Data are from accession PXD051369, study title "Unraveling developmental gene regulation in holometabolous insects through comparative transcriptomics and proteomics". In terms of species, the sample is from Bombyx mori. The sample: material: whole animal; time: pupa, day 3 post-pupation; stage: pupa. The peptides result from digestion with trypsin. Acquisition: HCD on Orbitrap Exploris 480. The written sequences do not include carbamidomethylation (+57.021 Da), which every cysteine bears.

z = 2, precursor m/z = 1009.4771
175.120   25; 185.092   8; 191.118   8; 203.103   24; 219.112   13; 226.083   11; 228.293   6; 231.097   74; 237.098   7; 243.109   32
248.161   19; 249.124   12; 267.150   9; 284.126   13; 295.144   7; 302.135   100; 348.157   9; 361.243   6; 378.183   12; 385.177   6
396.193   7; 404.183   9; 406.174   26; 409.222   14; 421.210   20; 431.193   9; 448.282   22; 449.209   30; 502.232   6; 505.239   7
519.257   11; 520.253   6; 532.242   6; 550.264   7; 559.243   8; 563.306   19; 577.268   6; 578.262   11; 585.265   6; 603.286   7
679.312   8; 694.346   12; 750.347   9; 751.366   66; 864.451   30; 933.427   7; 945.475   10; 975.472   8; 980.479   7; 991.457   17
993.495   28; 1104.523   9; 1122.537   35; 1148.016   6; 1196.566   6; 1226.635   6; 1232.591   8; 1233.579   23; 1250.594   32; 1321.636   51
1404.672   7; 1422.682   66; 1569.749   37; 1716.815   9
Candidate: TEAFFTAQEEIGMDSLTK, probability 99%
Mods: none
Calculated monoisotopic mass: 2016.9350 Da
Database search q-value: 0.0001
Protein: V-type proton ATPase subunit a (A0A8R1WN65)
Protein's organism: Bombyx mori
Neutral mass: 2016.940 Da
Peak assignments:
  191.118 int(AF-CO)
  203.103 a2+
  219.112 int(AF)
  231.097 b2+
  248.161 y2+
  249.124 int(FT)
  267.150 int(FF-CO)
  284.126 b3-H2O+
  295.144 int(FF)
  302.135 b3+
  348.157 int(EAF)
  361.243 y3+
  378.183 int(FFT-H2O)
  396.193 int(FFT)
  421.210 a4+
  431.193 b4-H2O+
  448.282 y4+
  449.209 b4+
  563.306 y5+
  578.262 b5-H2O+
  679.312 b6-H2O+
  694.346 y6+
  750.347 b7-H2O+
  751.366 y7+
  864.451 y8+
  993.495 y9+
  1104.523 y10-H2O+
  1122.537 y10+
  1232.591 y11-H2O+
  1233.579 y11-NH3+
  1250.594 y11+
  1321.636 y12+
  1404.672 y13-H2O+
  1422.682 y13+
  1569.749 y14+
  1716.815 y15+